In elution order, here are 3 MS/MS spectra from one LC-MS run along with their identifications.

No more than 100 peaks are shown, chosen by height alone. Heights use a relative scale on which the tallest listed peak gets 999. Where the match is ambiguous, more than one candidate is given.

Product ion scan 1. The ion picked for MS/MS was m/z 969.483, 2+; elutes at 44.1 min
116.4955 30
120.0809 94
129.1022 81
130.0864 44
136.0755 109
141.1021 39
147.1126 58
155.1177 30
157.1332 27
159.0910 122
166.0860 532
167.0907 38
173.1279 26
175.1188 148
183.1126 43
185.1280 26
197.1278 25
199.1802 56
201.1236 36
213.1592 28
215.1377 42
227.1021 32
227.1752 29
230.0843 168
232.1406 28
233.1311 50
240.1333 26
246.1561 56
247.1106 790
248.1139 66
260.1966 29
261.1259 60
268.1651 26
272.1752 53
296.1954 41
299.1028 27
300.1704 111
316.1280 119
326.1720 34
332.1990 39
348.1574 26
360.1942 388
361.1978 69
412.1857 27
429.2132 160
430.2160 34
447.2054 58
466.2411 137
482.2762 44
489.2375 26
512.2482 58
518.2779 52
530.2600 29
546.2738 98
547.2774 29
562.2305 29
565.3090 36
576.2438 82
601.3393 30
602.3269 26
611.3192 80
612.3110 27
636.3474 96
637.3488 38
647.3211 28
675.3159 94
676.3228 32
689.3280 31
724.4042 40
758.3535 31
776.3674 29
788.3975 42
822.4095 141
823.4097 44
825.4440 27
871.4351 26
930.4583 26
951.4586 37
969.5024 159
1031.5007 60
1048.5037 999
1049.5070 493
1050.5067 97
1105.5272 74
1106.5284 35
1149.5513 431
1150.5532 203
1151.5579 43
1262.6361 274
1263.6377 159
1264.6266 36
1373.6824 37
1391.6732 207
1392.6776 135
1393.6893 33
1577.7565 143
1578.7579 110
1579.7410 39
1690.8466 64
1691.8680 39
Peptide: VM(ox)IWELTPEGEAVGYAR isolated at M+1 0.99
Formula: C87H133N21O27S
Explained intensity: 75%
Precursor neutral mass: 1936.951 Da (M+1 peak)
Peak annotations:
imm Y	136.0755
imm W	159.0910
y(1)	175.1188
b(2)-CH4SO	183.1126
int. LT-H2O	197.1278
int. LT	215.1377
int. PE	227.1021
int. M(ox)I-CO	233.1311
y(2)	246.1561
b(2)	247.1106
b(2) M+1	248.1139
int. M(ox)I	261.1259
int. IW-CO	272.1752
b(3)-CH4SO	296.1954
int. IW	300.1704
int. WE	316.1280
a(3)	332.1990
b(3)	360.1942
b(3) M+1	361.1978
int. IWE	429.2132
int. IWE M+1	430.2160
int. M(ox)IW	447.2054
y(4)	466.2411
b(4)-CH4SO	482.2762
a(4)	518.2779
int. WELT	530.2600
b(4)	546.2738
b(4) M+1	547.2774
y(5)	565.3090
int. M(ox)IWE	576.2438
b(5)-CH4SO	611.3192
y(6)	636.3474
y(6) M+1	637.3488
a(5)	647.3211
b(5)	675.3159
b(5) M+1	676.3228
b(6)-CH4SO	724.4042
b(6)	788.3975
y(8)	822.4095
y(8) M+1	823.4097
b(7)-CH4SO	825.4440
b(7)-H2O	871.4351
y(9)	951.4586
y(10)	1048.5037
y(10) M+1	1049.5070
y(10) M+2	1050.5067
y(11)	1149.5513
y(11) M+1	1150.5532
y(11) M+2	1151.5579
y(12)	1262.6361
y(12) M+1	1263.6377
y(13)	1391.6732
y(13) M+1	1392.6776
y(13) M+2	1393.6893
y(14)	1577.7565
y(14) M+1	1578.7579
y(15)	1690.8466

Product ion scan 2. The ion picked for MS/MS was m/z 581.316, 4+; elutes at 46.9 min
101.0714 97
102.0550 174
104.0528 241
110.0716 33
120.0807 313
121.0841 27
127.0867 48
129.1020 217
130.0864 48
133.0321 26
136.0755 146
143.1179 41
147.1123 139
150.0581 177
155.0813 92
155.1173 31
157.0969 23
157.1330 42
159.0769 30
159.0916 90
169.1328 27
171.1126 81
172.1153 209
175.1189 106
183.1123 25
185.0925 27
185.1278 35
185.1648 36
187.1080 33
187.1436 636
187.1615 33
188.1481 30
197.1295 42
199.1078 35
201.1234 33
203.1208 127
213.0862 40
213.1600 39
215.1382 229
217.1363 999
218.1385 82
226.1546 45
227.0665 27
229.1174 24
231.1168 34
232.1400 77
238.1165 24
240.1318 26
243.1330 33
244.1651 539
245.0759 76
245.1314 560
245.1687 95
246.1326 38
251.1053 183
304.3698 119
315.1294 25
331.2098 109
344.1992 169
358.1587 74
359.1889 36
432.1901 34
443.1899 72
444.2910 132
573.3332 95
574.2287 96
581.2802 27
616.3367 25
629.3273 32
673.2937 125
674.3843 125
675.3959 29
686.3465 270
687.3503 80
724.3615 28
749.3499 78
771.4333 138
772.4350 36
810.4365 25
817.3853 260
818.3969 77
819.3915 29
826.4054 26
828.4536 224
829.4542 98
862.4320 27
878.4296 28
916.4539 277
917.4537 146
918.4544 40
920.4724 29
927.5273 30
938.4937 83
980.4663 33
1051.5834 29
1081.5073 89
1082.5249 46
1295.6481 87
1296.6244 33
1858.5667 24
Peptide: TLTAVHDSILEDVVGPTEIVGR isolated at M+1 0.99
Formula: C101H169N27O35
Explained intensity: 25%
Precursor neutral mass: 2321.235 Da (M+1 peak)
Peak annotations:
imm E	102.0550
imm H	110.0716
y(1)	175.1189
a(2)	187.1436
a(2) M+1	188.1481
b(2)-H2O	197.1295
b(2)	215.1382
y(2)	232.1400
y(3)	331.2098
int. LED	358.1587
y(4)	444.2910
y(5)	573.3332
y(6)	674.3843
y(7)	771.4333
y(7) M+1	772.4350
y(8)-H2O	810.4365
y(8)	828.4536
y(8) M+1	829.4542
b(9)-H2O	920.4724
y(9)	927.5273
b(9)	938.4937
b(10)	1051.5834
b(12)	1295.6481

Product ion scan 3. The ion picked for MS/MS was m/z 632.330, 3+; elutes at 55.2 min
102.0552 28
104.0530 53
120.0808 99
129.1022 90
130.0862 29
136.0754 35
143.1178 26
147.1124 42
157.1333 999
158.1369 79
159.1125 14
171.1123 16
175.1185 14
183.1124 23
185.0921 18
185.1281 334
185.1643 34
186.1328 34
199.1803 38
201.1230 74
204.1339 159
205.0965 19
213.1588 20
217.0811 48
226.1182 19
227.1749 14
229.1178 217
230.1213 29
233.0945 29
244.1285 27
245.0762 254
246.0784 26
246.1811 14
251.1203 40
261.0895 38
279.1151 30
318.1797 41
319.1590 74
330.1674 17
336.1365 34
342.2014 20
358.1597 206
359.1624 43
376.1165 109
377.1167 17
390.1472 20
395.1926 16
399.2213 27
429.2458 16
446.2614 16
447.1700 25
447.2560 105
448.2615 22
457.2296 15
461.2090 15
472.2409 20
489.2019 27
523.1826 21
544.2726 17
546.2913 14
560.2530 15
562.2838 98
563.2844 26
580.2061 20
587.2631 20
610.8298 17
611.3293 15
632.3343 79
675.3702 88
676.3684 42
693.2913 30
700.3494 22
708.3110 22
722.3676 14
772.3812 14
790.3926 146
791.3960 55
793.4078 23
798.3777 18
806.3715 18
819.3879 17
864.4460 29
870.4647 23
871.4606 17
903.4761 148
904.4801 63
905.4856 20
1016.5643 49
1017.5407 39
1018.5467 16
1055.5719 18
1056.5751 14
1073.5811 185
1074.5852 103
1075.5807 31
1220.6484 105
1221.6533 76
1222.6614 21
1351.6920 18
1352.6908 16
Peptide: AIIDEMFGLLDIDKDGK isolated at M+2 0.99
Formula: C84H137N19O28S
Explained intensity: 88%
Precursor neutral mass: 1893.968 Da (M+2 peak)
Peak annotations:
imm E	102.0552
imm M	104.0530
imm F	120.0808
y(1)-H2O	129.1022
y(1)-NH3	130.0862
int. GL-CO	143.1178
y(1)	147.1124
a(2)	157.1333
a(2) M+1	158.1369
int. GL	171.1123
b(2)	185.1281
b(2) M+1	186.1328
int. II-CO	199.1803
int. ID-CO	201.1230
y(2)	204.1339
int. FG	205.0965
int. DE-CO	217.0811
int. II	227.1749
int. ID	229.1178
int. ID M+1	230.1213
int. EM-CO	233.0945
int. DK	244.1285
int. DE	245.0762
int. DE M+1	246.0784
int. MF-CO	251.1203
int. EM	261.0895
int. MF	279.1151
int. FGL	318.1797
y(3)	319.1590
int. MFG	336.1365
int. IID	342.2014
int. IDE	358.1597
int. IDE M+1	359.1624
int. DEM	376.1165
int. DEM M+1	377.1167
int. GLLD	399.2213
y(4)-H2O	429.2458
y(4)	447.2560
y(4) M+1	448.2615
int. LDID	457.2296
int. DIDK	472.2409
int. IDEM	489.2019
int. DEMF	523.1826
y(5)-H2O	544.2726
y(5)	562.2838
y(5) M+1	563.2844
y(11)^2	610.8298
y(11)^2 M+1	611.3293
y(6)	675.3702
y(6) M+1	676.3684
y(7)-H2O	772.3812
y(7)	790.3926
y(7) M+1	791.3960
y(14)^2	798.3777
y(8)	903.4761
y(8) M+1	904.4801
y(8) M+2	905.4856
y(9)	1016.5643
y(10)-H2O	1055.5719
y(10)-H2O M+1	1056.5751
y(10)	1073.5811
y(10) M+1	1074.5852
y(10) M+2	1075.5807
y(11)	1220.6484
y(11) M+1	1221.6533
y(11) M+2	1222.6614
y(12)	1351.6920
y(12) M+1	1352.6908

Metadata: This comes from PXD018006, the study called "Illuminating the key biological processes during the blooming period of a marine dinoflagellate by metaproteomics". Taxon: Prorocentrum donghaiense. Metaproteomic comparison of field-collected cells of the bloom-forming marine dinoflagellate Prorocentrum donghaiense at non-bloom, mid-bloom and late-bloom stages, asking how high biomass growth is sustained under low CO2 and inorganic nutrients. The deposited runs appear to be high-pH fractions of peptide samples. Experimental condition: material: cells (field phytoplankton); setting: coastal sea, dinoflagellate bloom area; extract: tryptic peptides, high-pH reversed-phase fraction. The peptides result from digestion with trypsin. Fragmentation was carried out by HCD, with Q Exactive HF as the instrument.